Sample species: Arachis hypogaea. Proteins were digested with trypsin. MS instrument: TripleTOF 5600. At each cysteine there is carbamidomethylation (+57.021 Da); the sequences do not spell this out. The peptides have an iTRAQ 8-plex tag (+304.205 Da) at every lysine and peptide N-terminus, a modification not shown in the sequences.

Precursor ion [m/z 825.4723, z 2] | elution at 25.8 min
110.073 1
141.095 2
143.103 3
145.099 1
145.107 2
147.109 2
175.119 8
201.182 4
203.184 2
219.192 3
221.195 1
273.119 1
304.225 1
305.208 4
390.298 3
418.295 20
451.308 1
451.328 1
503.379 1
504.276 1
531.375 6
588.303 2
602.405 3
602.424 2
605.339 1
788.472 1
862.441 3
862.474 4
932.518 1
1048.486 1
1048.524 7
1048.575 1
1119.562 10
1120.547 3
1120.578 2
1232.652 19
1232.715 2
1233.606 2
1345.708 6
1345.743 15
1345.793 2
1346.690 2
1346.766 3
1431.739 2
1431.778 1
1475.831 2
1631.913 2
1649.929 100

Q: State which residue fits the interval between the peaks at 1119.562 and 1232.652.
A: The interval measures 113.090 and matches leucine or isoleucine (L/I), residue mass 113.084.

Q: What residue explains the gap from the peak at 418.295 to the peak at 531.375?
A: A difference of 113.080 is observed; it matches leucine or isoleucine (L/I), residue mass 113.084.

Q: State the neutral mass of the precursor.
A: M = (m/z − 1.00728) × 2 = 1648.930 Da.

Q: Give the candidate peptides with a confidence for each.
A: LLAGESGITTIDR (99%)

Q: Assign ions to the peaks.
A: y1 = 175.119, y2-NH3 = 273.119, a1 = 390.298, b1 = 418.295, a2 = 503.379, y4 = 504.276, b2 = 531.375, y5-NH3 = 588.303, b3 = 602.424, b5 = 788.472, y8 = 862.474, b7 = 932.518, y10 = 1048.524, y11 = 1119.562, y12 = 1232.652, b12 = 1475.831, precursor = 1649.929

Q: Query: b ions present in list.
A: b1, b2, b3, b5, b7 and b12.

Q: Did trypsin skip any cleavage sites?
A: Zero missed sites.